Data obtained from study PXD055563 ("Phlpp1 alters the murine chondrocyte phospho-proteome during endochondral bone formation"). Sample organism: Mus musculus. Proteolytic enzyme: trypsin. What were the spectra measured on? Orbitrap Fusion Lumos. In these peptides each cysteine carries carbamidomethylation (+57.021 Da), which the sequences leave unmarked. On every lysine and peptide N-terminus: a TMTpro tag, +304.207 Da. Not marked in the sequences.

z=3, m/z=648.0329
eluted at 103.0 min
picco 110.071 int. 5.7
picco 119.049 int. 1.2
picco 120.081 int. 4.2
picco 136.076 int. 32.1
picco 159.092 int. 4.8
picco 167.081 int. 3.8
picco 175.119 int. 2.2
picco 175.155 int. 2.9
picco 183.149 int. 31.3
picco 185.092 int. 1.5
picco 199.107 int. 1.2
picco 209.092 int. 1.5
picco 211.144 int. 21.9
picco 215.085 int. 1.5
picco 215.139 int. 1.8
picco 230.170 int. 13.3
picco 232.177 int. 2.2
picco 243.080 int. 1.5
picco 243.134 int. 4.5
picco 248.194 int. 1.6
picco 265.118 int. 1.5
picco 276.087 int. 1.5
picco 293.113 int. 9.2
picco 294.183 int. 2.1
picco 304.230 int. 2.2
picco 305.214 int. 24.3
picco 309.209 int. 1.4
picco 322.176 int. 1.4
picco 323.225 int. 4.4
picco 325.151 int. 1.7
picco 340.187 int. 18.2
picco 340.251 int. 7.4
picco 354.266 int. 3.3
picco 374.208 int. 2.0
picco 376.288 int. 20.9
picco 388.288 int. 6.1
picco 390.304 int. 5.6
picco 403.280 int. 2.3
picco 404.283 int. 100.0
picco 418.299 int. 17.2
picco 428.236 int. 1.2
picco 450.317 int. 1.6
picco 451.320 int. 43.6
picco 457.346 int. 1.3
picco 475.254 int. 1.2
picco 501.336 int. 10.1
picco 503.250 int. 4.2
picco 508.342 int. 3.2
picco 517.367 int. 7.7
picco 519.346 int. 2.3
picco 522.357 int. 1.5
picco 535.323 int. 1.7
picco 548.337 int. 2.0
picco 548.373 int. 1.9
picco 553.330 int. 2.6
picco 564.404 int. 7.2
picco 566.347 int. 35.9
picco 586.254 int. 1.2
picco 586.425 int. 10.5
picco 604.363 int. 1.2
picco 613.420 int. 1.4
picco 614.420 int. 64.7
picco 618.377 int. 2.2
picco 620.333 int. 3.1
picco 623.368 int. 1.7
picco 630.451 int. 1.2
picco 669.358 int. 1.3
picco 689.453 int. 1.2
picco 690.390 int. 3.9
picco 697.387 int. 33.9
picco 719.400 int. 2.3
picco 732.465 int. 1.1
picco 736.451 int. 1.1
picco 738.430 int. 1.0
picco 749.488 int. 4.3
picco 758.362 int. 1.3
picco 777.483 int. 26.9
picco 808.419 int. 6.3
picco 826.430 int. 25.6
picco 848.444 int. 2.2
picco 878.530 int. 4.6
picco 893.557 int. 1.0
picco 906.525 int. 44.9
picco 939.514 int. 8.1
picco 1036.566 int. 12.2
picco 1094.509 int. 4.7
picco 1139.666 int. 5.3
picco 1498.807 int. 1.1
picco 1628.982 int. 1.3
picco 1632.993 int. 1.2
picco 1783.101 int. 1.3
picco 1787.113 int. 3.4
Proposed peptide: VPIYEPLEMDK (99%)
Chemical formula: C77[13C]14H146N14[15N]4O25S
Cleavages seen: 10 of 10
Protein match: 5'-nucleotidase (Nt5e, Q61503)
Species: Mus musculus
Interpreted peaks: 404.283 is b1, 614.420 is b3, 906.525 is b5, 451.320 is y1, 566.347 is y2, 697.387 is y3, 136.076 is imm(Y), 183.149 is internal PI-CO, 777.483 is b4, 826.430 is y4, 305.214 is tag ion, 211.144 is internal PI, 376.288 is a1, 340.187 is internal EPL, 1036.566 is y6, 586.425 is a3, 501.336 is b2, 293.113 is internal YE, 939.514 is y5, 808.419 is y4-H2O, 878.530 is a5, 243.134 is internal LE, 749.488 is a4, 503.250 is internal PIYE, 548.337 is y2-H2O, 374.208 is internal PIY, 215.139 is internal LE-CO, 265.118 is internal YE-CO, 322.176 is internal EPL-H2O, 586.254 is internal PLEMD